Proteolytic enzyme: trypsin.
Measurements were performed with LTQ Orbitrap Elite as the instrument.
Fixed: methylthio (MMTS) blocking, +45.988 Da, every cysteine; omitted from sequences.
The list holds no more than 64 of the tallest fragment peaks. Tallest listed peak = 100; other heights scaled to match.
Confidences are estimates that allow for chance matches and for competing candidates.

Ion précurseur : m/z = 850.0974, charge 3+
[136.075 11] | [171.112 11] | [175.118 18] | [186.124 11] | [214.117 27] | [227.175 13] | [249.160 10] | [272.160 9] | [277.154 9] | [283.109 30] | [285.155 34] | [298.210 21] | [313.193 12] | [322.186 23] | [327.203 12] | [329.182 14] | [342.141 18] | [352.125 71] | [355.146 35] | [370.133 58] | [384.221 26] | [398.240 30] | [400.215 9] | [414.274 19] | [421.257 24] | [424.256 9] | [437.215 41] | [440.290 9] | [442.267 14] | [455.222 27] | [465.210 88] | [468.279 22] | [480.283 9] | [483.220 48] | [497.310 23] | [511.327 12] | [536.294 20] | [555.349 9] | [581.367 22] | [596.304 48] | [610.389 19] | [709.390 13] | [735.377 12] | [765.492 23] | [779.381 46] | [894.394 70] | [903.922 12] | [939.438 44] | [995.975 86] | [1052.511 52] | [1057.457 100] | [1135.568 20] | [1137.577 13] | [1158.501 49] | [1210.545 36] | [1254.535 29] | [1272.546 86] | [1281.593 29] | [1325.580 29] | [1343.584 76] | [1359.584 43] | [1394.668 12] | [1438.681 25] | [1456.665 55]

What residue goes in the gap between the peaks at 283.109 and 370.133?
The gap equals 87.024 and corresponds to serine (S), which has a residue mass of 87.032.

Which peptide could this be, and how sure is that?
- [-17.0265]-QGNSILLAVNVLANTYDNEDVFR (prob. 99%)

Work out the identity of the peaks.
175.118 (y1), 322.186 (y2), 421.257 (y3), 894.394 (y7), 1057.457 (y8), 1158.501 (y9), 1272.546 (y10), 1343.584 (y11), 1456.665 (y12), 283.109 (b3), 370.133 (b4), 483.220 (b5), 596.304 (b6), 709.390 (b7), 1254.535 (y10-H2O), 1325.580 (y11-H2O), 1438.681 (y12-H2O), 352.125 (b4-H2O), 465.210 (b5-H2O), 342.141 (a4), 455.222 (a5), 171.112 (int AV), 186.124 (int VN-CO), 214.117 (int VN), 227.175 (int IL), 285.155 (int AVN), 298.210 (int LLA), 327.203 (int NVL), 384.221 (int AVNV), 398.240 (int LAVN), 136.075 (imm. Y)